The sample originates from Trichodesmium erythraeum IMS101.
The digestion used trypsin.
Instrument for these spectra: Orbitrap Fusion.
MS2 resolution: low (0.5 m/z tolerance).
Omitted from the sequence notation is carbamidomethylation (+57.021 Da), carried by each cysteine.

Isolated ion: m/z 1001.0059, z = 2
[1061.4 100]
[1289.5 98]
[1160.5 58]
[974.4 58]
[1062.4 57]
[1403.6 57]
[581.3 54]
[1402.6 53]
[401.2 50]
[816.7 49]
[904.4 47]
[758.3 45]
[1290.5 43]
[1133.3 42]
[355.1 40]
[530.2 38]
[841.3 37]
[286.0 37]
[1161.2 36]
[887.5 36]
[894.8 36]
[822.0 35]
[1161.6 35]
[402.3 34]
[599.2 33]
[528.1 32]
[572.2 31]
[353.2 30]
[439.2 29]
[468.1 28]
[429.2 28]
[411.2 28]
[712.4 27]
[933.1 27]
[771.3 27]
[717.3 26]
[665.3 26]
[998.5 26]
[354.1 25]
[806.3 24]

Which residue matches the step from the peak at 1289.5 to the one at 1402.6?
Gap: 113.1 | Match: leucine or isoleucine (L/I) | Residue mass: 113.1

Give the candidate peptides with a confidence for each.
GIDLSLIEVSSEVEEPER
Confidence: confident
Not ruled out: none

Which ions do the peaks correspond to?
401.2 (y3), 530.2 (y4), 758.3 (y6), 887.5 (y7), 974.4 (y8), 1061.4 (y9), 1160.5 (y10), 1289.5 (y11), 1402.6 (y12), 286.0 (b3), 599.2 (b6), 712.4 (b7), 841.3 (b8), 468.1 (b5-H2O), 581.3 (b6-H2O), 1062.4 (y9 13C), 1290.5 (y11 13C), 1403.6 (y12 13C)

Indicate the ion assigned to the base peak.
The signal at m/z 1061.4 is annotated y9: the last 9 residues (SSEVEEPER), charge 1+.

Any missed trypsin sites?
No missed sites.

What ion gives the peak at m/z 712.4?
The ion b7 accounts for m/z 712.4: the first 7 residues (GIDLSLI), charge 1+.